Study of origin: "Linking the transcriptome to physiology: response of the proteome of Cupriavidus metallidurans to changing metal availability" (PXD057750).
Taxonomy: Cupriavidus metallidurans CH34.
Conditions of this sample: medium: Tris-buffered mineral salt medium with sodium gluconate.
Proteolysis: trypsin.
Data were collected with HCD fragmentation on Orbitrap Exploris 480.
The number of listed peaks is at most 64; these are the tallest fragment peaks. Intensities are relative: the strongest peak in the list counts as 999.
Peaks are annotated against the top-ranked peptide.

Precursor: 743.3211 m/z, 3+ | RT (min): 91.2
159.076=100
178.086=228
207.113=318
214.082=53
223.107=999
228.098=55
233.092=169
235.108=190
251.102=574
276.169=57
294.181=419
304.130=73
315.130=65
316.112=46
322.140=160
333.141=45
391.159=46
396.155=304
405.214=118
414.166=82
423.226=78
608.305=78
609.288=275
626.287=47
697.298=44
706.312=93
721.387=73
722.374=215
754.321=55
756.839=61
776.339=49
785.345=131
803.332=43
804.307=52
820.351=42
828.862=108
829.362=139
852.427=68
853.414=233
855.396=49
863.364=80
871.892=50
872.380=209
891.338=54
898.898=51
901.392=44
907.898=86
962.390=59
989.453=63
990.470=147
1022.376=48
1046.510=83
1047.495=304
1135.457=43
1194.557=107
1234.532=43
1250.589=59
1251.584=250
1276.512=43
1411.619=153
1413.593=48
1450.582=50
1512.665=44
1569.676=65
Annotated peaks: 294.18 y2 +FK, 423.23 y3 +Q[Deamidated], 609.29 y5 +GE, 722.37 y6 +L, 853.41 y7 +M, 990.47 y8 +H, 1047.50 y9 +G, 1194.56 y10 +F, 1251.58 y11 +G, 626.29 y11(2+), 1411.62 y12 +C[Carbamidomethyl], 706.31 y12(2+), 1512.67 y13 +T, 756.84 y13(2+), 1569.68 y14 +G, 785.35 y14(2+), 828.86 y15(2+) +S, 872.38 y16(2+) +S, 907.90 y17(2+) +A, 251.10 b2 +YS, 414.17 b3 +Y, 276.17 y2-H2O, 405.21 y3-H2O, 697.30 y12-H2O(2+), 776.34 y14-H2O(2+), 820.35 y15-NH3(2+), 863.36 y16-H2O(2+), 898.90 y17-H2O(2+), 233.09 b2-H2O, 396.16 b3-H2O, 223.11 a2, 159.08 int(AS), 207.11 int(YA-CO), 235.11 int(YA), 304.13 int(SYA-H2O), 316.11 int(GEQ[Deamidated]), 322.14 int(SYA), 333.14 int(SSGT), 829.36 y15(2+)+i
Putative peptide: YSYASSGTC[Carbamidomethyl]GFGHMLGEQ[Deamidated]FK 99%
Elemental formula: C98H138N24O32S2
Intensity explained: 81%
Cleavages seen: 16 of 19
From protein: Extra-cytoplasmic Solute Receptor protein (bug, Q1LR19)
Organism: Cupriavidus metallidurans
Observed mass: 2226.941 Da